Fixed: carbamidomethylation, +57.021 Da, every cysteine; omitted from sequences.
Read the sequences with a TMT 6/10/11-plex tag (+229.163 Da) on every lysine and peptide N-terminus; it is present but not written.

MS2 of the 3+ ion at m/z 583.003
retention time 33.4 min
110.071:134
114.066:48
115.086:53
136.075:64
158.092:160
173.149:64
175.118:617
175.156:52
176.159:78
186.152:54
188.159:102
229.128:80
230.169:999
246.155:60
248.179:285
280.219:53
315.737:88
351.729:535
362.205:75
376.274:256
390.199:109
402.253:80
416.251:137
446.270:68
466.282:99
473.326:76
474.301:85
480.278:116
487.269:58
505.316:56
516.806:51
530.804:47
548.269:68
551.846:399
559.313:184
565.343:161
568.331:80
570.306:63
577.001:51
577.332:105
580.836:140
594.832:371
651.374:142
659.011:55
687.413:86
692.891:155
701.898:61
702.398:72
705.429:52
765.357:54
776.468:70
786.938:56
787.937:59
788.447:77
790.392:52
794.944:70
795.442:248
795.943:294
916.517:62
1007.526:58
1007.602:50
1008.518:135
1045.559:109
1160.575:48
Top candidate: KDEQTGAITVAR
Match probability: 90%
Mods: only the fixed ones
Formula: C69[13C]8H133N19[15N]2O24
Calculated mass: 1746.0041 Da
Peaks accounted for: {"158.092": "y(1)-NH3", "175.118": "y(1)", "229.128": "y(2)-NH3", "230.169": "whole tag", "246.155": "y(2)", "351.729": "b(2)(2+)", "416.251": "b(3)(2+)", "446.270": "y(4)", "480.278": "b(4)(2+)", "530.804": "b(5)(2+)", "559.313": "b(6)(2+)", "577.001": "parent-H2O(3+)", "577.332": "parent-NH3(3+)", "594.832": "b(7)(2+)", "651.374": "b(8)(2+)", "687.413": "y(7)", "692.891": "b(9)-H2O(2+)", "701.898": "b(9)(2+)", "702.398": "b(9)(2+)+i", "916.517": "y(9)", "1045.559": "y(10)", "1160.575": "y(11)"}

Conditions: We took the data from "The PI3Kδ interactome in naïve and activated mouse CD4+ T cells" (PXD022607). The sample was prepared from Mus musculus. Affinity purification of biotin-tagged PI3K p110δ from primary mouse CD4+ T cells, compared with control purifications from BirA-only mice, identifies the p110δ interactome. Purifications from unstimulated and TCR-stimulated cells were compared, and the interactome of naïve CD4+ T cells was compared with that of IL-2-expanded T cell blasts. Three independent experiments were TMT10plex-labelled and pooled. Recorded for this sample: material: CD4+ T cell blasts; extract: streptavidin affinity purification; mixed: p110δ-AviTag vs control pull-down, unstimulated vs TCR-stimulated. Proteolytic enzyme: trypsin. Precursors were fragmented using HCD; instrument: Q Exactive Plus.